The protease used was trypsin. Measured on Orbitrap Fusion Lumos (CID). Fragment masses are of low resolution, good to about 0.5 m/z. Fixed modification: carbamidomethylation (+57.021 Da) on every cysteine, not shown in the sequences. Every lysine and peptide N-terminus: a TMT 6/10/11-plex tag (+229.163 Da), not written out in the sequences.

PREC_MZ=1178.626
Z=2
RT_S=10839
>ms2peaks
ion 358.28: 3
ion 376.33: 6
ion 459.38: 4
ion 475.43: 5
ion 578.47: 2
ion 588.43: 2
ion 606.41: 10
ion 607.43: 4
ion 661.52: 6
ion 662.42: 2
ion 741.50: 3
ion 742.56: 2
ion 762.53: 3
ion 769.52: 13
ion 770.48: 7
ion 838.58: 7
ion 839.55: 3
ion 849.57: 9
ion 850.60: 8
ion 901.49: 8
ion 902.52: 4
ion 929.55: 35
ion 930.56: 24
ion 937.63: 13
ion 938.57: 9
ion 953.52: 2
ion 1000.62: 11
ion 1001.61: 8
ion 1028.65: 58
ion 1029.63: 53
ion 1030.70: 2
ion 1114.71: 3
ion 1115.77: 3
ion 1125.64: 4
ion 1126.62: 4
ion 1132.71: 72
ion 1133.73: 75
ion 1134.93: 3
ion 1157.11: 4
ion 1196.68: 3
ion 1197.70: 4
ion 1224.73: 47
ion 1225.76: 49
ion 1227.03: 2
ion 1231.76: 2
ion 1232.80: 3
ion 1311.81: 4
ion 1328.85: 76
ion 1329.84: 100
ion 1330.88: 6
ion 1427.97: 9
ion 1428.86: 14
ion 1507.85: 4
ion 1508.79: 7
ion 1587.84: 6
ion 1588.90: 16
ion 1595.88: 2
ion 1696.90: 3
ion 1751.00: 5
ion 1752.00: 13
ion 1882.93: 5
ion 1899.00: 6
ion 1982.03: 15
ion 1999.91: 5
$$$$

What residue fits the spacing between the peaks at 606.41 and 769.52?
gap=163.11; residue=tyrosine (Y); residue mass=163.06

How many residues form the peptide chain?
The peptide is 16 residues long.

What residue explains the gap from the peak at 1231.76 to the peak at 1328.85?
A difference of 97.09 is observed; it matches proline (P), residue mass 97.05.

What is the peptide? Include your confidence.
QTFYCVPVPGESTWVK, 0.99

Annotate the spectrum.
ion	m/z
b1	358.28
y1	376.33
b2	459.38
y2	475.43
a3	578.47
b3-H2O	588.43
b3	606.41
b3+i	607.43
y3	661.52
y3+i	662.42
a4	741.50
y4	762.53
b4	769.52
b4+i	770.48
y5	849.57
a5	901.49
b5	929.55
b5+i	930.56
a6	1000.62
b6	1028.65
y8-H2O	1114.71
y8-NH3	1115.77
b7	1125.64
b7+i	1126.62
y8	1132.71
a8	1196.68
b8	1224.73
y9	1231.76
y10-NH3	1311.81
y10	1328.85
y11	1427.97
b11	1507.85
y12	1587.84
y13	1751.00
y15-NH3	1982.03

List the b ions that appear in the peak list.
b1, b2, b3, b4, b5, b6, b7, b8 and b11.

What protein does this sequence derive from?
Mini-chromosome maintenance complex-binding protein (MCMBP, Q9BTE3), residues 127 to 142.

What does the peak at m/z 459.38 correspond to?
The peak at m/z 459.38 comes from b2, that is, the first 2 residues (QT), charge 1+.

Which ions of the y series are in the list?
y1, y2, y3, y4, y5, y8, y9, y10, y11, y12 and y13.